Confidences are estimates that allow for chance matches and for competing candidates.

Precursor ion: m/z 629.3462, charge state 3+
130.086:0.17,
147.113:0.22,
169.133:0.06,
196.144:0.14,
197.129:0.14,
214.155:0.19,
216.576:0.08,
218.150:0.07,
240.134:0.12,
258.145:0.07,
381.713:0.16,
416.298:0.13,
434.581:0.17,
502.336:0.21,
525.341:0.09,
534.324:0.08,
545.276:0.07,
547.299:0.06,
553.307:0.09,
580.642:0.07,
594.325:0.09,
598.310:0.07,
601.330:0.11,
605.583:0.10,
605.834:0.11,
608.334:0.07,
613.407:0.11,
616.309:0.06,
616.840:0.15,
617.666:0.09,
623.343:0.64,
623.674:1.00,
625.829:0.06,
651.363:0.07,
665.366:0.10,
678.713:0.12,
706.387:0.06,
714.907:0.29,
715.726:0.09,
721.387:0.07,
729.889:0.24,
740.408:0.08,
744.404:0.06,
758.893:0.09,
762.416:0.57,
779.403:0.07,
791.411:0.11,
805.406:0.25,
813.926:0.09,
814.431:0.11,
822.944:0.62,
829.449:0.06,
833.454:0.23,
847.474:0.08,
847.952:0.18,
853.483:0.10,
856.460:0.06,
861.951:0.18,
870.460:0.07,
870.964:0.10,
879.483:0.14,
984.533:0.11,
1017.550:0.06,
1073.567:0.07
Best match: QLSEPVERHREPPALK (0.99)
Mods: none
Intensity explained: 51%
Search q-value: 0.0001
Measured neutral mass: 1885.017 Da
Peak identities:
m/z 130.086: y1-NH3
m/z 147.113: y1
m/z 169.133: int. PV-CO
m/z 197.129: int. PV
m/z 214.155: a2
m/z 525.341: y5
m/z 608.334: y10-NH3^2
m/z 616.840: b10^2
m/z 623.343: p-H2O^3
m/z 623.674: p-NH3^3
m/z 706.387: y12-NH3^2
m/z 714.907: y12^2
m/z 729.889: b12^2
m/z 805.406: b14-NH3^2
m/z 813.926: b14^2
m/z 814.431: y14-NH3^2
m/z 822.944: y14^2
m/z 861.951: b15-NH3^2
m/z 870.460: b15^2
m/z 870.964: y15-NH3^2
m/z 879.483: y15^2

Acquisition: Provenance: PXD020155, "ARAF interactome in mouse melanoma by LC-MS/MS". Species: Mus musculus. Conditions of this sample: strain: NRAS-mutated mouse melanoma cells; material: cultured melanoma cells; medium: HAM F-12 with 10% fetal bovine serum; extract: anti-ARAF immunoprecipitation, on-bead tryptic digest. Enzymatic digestion was performed using trypsin. MS2 spectra: HCD, acquired on Q Exactive HF-X.